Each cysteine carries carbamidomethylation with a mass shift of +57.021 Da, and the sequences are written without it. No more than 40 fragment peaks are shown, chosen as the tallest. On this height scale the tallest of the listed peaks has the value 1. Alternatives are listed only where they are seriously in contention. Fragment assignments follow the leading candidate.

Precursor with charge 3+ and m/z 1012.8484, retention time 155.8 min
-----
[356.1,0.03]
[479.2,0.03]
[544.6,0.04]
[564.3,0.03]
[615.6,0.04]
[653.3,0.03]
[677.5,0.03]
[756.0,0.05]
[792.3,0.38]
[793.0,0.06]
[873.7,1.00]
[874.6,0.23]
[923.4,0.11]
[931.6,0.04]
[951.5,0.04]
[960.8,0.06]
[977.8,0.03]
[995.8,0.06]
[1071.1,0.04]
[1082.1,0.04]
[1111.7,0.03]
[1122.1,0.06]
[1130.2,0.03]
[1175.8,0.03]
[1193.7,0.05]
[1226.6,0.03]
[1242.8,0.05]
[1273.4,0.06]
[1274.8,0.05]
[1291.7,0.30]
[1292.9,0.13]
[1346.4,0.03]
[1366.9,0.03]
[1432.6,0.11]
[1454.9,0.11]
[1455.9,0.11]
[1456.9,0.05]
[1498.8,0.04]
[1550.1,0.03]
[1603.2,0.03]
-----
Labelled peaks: 873.7: y16²⁺, 792.3: y15²⁺, 1291.7: b11, 1292.9: b11 isotope, 1454.9: b12, 923.4: y17²⁺, 1455.9: b12 isotope, 615.6: y6, 544.6: y5, 1130.2: y21²⁺, 1111.7: b19²⁺, 479.2: b4
Best candidate: SYIDWISDVLVYPGENELQSLAQGALR
Conf.: good
Molecular formula: C137H210N34O44
Calculated monoisotopic mass: 3035.5240 Da
Matched intensity: 62%
Bond coverage: 8 of 26
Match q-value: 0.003
Protein match: Probable butyrate kinase (buk, P54532)
Protein's organism: Bacillus subtilis

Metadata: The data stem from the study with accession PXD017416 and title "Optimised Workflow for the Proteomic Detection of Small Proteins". The sample is from Bacillus subtilis subsp. subtilis str. 168. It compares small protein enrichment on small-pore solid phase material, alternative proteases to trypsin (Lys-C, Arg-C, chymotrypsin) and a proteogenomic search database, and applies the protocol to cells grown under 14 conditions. Sample details: strain: 168 trp+; material: cells; extract: trypsin digest; method: LTQ Orbitrap Elite, CID. Digestion: trypsin. Precursors were fragmented using CID. Fragment m/z values are accurate only to about 0.5.